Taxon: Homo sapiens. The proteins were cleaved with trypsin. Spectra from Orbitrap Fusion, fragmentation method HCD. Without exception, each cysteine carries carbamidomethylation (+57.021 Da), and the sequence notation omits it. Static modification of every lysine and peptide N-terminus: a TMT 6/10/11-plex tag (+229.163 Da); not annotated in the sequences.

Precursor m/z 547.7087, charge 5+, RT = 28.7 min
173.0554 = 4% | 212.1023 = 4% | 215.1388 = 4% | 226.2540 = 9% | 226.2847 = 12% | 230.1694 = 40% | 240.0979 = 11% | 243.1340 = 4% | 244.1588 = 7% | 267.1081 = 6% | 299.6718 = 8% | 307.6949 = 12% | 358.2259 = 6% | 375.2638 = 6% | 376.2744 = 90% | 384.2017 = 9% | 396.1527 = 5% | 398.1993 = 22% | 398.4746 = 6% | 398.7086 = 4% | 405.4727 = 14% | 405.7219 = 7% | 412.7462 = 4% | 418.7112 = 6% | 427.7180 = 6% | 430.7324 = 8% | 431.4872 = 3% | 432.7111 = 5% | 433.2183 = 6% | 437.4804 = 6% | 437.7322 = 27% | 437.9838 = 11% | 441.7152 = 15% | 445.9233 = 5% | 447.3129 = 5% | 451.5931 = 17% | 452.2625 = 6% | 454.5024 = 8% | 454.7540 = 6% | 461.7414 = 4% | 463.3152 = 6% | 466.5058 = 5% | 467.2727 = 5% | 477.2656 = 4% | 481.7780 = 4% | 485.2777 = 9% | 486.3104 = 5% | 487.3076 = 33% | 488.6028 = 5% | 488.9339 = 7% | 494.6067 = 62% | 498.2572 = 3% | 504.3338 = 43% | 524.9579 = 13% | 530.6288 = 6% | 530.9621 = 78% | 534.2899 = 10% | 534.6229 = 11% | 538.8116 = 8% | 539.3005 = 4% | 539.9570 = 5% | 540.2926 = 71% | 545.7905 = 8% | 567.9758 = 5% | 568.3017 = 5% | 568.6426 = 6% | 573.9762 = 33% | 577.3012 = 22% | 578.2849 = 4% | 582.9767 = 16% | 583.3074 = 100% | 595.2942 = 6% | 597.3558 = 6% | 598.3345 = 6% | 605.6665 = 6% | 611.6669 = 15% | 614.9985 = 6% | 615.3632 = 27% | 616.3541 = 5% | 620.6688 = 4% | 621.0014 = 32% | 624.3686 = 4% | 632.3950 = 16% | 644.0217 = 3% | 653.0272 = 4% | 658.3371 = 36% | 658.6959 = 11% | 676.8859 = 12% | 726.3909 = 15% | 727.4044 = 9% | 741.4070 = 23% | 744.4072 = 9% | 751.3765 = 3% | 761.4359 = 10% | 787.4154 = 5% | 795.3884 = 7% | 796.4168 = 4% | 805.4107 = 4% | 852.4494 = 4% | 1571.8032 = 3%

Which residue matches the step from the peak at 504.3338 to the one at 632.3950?
Observed 128.0612, residue mass 128.0586, matched to glutamine (Q).

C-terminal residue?
Residue: lysine (K).

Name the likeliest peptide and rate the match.
QQGDHSLKEHELLEQQK
Match probability: 99%

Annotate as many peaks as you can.
mz,ion
173.0554,GD internal
215.1388,EL-CO internal
230.1694,whole tag
243.1340,EL internal
244.1588,y2-NH3++
267.1081,EH internal
358.2259,b1+
376.2744,y1+
396.1527,EHE internal
398.1993,b5++
432.7111,b6-H2O++
441.7152,b6++
451.5931,b8+++
487.3076,y2-NH3+
494.6067,b9+++
498.2572,b7++
504.3338,y2+
540.2926,b10+++
583.3074,b11+++
615.3632,y3-NH3+
621.0014,b12+++
624.3686,KEH internal
632.3950,y3+
658.3371,b4+
658.6959,b13+++
676.8859,b8++
741.4070,b9++
761.4359,y4+
795.3884,b5+